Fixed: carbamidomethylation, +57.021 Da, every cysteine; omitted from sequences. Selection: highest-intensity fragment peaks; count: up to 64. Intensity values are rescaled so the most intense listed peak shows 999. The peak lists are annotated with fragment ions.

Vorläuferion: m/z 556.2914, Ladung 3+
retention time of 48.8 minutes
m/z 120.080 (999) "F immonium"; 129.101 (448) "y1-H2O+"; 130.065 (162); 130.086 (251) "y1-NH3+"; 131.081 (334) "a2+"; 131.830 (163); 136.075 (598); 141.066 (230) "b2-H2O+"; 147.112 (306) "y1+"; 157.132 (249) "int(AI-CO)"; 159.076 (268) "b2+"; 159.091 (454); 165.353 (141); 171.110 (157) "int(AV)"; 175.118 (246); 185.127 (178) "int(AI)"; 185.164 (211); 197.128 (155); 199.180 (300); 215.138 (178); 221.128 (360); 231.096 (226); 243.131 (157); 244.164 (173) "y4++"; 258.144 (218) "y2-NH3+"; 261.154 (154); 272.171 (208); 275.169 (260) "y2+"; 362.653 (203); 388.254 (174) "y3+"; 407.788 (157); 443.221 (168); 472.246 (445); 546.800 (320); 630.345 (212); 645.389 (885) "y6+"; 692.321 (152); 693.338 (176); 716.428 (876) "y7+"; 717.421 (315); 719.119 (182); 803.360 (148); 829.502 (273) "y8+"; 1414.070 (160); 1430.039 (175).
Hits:
- GTSTFDGTAIASAVLQK (confidence 99%)
Modifications: none
Formula: C72H119N19O26
Calculated mass: 1665.8574 Da
Bond coverage: 8 of 16
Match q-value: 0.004

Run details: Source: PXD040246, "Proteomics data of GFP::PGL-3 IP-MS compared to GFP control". The analysed material came from Caenorhabditis elegans. Sample conditions: material: embryos; treatment: heat stress (26 °C); extract: GFP-Trap immunoprecipitation. Cleavage enzyme: trypsin. Instrument: Orbitrap Exploris 480, HCD.